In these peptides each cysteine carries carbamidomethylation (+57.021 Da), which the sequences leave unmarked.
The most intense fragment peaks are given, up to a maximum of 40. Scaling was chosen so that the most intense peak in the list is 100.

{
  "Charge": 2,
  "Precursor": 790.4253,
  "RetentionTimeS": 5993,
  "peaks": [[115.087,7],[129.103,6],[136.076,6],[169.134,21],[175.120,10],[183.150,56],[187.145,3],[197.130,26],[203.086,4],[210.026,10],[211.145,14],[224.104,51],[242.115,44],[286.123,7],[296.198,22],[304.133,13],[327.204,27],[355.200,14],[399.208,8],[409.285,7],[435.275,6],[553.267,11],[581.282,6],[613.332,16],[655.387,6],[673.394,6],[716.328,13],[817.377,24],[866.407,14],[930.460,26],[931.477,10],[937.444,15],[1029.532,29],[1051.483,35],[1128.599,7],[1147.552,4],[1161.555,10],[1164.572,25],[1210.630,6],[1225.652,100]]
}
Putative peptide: GSPIPVVITYYQDK [0.99]
Modifications: none
Elemental formula: C74H114N16O22
Calculated monoisotopic mass: 1578.8294 Da
Explained intensity: 72%
Precursor neutral mass: 1578.836 Da
Residues the ladder does not order: G1-P3, Y11-K14
Annotated peaks:
1225.652 → y10
183.150 → int PI-CO
224.104 → b3-H2O
242.115 → b3
1029.532 → y8
327.204 → a4
930.460 → y7
197.130 → int PV
817.377 → y6
296.198 → int PVV
169.134 → int PV-CO
613.332 → y10++
211.145 → int PI
355.200 → b4
716.328 → y5
553.267 → y4
409.285 → int IPVV
1128.599 → y9
129.103 → y1-H2O
136.076 → Y immonium
673.394 → int PVVITY

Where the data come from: Protease: trypsin. Spectrometer: Q Exactive.